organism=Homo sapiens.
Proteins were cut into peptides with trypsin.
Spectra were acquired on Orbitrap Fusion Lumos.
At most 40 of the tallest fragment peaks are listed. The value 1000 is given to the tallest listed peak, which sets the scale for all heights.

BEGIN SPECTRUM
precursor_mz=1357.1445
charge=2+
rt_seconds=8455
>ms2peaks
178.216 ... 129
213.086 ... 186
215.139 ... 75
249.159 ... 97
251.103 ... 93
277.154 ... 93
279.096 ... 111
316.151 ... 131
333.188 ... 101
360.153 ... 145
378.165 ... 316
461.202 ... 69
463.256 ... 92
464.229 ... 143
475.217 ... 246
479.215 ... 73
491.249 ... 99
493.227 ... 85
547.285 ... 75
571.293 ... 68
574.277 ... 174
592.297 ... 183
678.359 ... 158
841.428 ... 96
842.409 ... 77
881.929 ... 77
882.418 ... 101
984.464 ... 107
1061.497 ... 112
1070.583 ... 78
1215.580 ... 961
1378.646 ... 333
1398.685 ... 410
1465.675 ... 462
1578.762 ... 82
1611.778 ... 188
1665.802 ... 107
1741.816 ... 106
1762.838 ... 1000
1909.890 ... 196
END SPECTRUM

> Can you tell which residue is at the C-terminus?
R, that is, arginine.

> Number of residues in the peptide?
23 residues long.

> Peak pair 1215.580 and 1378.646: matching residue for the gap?
A residue mass of 163.063, that of tyrosine (Y), matches the observed gap of 163.066.

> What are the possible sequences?
VDYLTPDFPSLSYPNYYTLMTGR
P(correct): 99%

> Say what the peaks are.
213.086 = int(PD) | 215.139 = int(LT) | 249.159 = int(YL-CO) | 251.103 = int(SY) | 277.154 = int(YL) | 279.096 = int(DY) | 333.188 = y3 | 360.153 = b3-H2O | 378.165 = b3 | 461.202 = int(TPDF) | 463.256 = a4 | 464.229 = y4 | 491.249 = b4 | 493.227 = int(DYLT) | 592.297 = b5 | 678.359 = y6 | 841.428 = y7 | 881.929 = y15 2+ | 1061.497 = y18 2+ | 1215.580 = y10 | 1378.646 = y11 | 1465.675 = y12 | 1578.762 = y13 | 1665.802 = y14 | 1762.838 = y15